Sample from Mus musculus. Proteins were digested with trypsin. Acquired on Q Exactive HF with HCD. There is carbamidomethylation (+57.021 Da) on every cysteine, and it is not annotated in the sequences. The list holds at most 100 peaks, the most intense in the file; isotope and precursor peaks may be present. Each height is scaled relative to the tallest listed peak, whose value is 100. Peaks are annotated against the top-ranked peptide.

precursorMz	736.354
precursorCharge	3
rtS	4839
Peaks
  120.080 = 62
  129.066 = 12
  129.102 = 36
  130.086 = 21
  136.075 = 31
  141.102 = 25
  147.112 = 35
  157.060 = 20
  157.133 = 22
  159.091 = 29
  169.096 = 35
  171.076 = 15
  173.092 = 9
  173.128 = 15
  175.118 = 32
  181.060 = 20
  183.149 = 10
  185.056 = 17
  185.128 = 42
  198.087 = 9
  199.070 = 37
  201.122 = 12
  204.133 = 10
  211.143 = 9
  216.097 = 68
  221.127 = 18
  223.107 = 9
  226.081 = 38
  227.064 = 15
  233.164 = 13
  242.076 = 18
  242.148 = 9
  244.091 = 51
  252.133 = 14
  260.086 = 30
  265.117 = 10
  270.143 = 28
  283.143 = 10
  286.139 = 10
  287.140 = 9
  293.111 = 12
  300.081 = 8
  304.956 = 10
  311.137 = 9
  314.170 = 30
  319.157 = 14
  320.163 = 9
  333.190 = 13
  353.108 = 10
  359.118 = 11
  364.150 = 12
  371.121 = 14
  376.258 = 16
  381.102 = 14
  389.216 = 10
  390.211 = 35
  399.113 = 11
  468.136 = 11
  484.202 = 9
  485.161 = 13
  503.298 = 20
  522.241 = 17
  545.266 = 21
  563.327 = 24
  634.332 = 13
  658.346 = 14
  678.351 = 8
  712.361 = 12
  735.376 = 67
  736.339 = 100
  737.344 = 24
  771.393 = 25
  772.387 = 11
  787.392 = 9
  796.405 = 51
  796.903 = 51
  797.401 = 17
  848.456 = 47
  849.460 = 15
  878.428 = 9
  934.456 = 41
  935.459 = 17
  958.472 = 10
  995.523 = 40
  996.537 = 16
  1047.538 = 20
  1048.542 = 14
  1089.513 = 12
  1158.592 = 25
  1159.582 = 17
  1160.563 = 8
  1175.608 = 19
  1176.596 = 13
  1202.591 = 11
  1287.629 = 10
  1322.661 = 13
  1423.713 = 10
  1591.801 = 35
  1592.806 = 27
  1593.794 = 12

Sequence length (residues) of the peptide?
19 residues.

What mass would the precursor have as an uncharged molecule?
The calculation (m/z − 1.00728) × 3 returns 2206.040 Da.

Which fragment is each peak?
* 120.080 = imm. F
* 129.102 = y1-H2O
* 130.086 = y1-NH3
* 136.075 = imm. Y
* 141.102 = internal-PA-CO
* 147.112 = y1
* 159.091 = imm. W
* 169.096 = internal-PA
* 173.092 = internal-AT
* 173.128 = internal-SI-CO
* 183.149 = internal-IP-CO
* 201.122 = internal-SI
* 211.143 = internal-IP
* 216.097 = a2
* 226.081 = b2-H2O
* 227.064 = b2-NH3
* 242.076 = internal-DGS-H2O
* 242.148 = internal-QI
* 244.091 = b2
* 252.133 = internal-PAT-H2O
* 260.086 = internal-DGS
* 270.143 = internal-PAT
* 333.190 = y2
* 359.118 = b3
* 389.216 = internal-FQI
* 390.211 = y3
* 399.113 = b4-NH3
* 485.161 = b5-H2O
* 503.298 = y4
* 545.266 = internal-PATFQ
* 634.332 = y5
* 712.361 = y11^2
* 771.393 = y6
* 787.392 = y13-H2O^2
* 796.405 = y13^2
* 796.903 = y13^2+i
* 797.401 = y13^2+2i
* 934.456 = y7
* 935.459 = y7+i
* 1047.538 = y8
* 1048.542 = y8+i
* 1322.661 = y10
* 1423.713 = y11
* 1591.801 = y13
* 1592.806 = y13+i

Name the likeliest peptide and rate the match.
NEDGSIPATFQIYHMIGWK [0.99]